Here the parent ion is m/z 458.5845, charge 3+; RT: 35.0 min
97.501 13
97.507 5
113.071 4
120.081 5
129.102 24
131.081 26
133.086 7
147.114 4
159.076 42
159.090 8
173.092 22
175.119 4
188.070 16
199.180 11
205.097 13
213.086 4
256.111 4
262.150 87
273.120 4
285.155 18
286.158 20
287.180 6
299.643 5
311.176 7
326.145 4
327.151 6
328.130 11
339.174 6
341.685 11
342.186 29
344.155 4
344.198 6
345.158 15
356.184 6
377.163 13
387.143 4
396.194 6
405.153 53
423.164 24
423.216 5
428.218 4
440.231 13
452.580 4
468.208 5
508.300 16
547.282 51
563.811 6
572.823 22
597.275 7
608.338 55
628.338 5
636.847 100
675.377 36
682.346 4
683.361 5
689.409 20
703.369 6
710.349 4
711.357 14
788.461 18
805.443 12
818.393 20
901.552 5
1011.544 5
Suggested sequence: TGAENLLKGLDSR
Probability: 99%
Lower-ranked matches: none in contention
Molecular formula: C57H100N18O21
Theoretical neutral mass: 1372.7310 Da
Matched intensity: 48%
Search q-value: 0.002
Order taken from the database: G9-D11
Marked peaks: 131.081 (a2) | 159.076 (b2) | 175.119 (y1) | 262.150 (y2) | 452.580 (prec-H2O(3+)) | 508.300 (y9(2+)) | 547.282 (y5) | 563.811 (y10-H2O(2+)) | 572.823 (y10(2+)) | 608.338 (y11(2+)) | 628.338 (y12-NH3(2+)) | 636.847 (y12(2+)) | 675.377 (y6) | 682.346 (b7-NH3) | 788.461 (y7) | 901.552 (y8)

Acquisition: Fragmentation method: HCD.